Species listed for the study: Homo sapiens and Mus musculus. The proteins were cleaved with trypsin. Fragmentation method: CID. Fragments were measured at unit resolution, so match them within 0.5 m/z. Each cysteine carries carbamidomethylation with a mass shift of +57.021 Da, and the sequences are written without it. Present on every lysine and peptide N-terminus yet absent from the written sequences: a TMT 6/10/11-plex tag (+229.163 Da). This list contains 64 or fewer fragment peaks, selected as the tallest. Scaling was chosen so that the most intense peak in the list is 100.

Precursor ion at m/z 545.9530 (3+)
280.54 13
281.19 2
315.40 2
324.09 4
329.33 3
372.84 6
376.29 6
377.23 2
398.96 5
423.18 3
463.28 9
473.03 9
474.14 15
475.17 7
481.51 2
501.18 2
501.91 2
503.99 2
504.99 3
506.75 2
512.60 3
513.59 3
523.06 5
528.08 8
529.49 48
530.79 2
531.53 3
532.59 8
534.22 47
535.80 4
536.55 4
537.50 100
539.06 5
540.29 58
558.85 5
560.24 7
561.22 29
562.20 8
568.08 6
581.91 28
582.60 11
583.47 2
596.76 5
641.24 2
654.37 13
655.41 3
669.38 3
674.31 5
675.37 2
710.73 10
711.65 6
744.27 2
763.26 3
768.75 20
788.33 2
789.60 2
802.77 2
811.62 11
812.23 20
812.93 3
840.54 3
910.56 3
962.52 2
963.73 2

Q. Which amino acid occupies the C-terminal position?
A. Arginine, R.

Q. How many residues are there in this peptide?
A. Its length is 12 residues.

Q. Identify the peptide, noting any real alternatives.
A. FTYFSSLSPMAR (confidence 0.95)

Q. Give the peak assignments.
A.
m/z 474.14: y4
m/z 561.22: y5
m/z 674.31: y6
m/z 641.24: b3
m/z 788.33: b4
m/z 962.52: b6
m/z 581.91: b8++
m/z 473.03: b6-H2O++
m/z 529.49: b7-H2O++
m/z 540.29: parent-H2O+++
m/z 475.17: y4 iso1
m/z 562.20: y5 iso1
m/z 675.37: y6 iso1

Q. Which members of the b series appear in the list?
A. b3, b4, b6 and b8.

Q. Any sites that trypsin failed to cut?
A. No missed sites.

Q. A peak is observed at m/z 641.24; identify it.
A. Identity of m/z 641.24: b3 - the first 3 residues (FTY), charge 1+.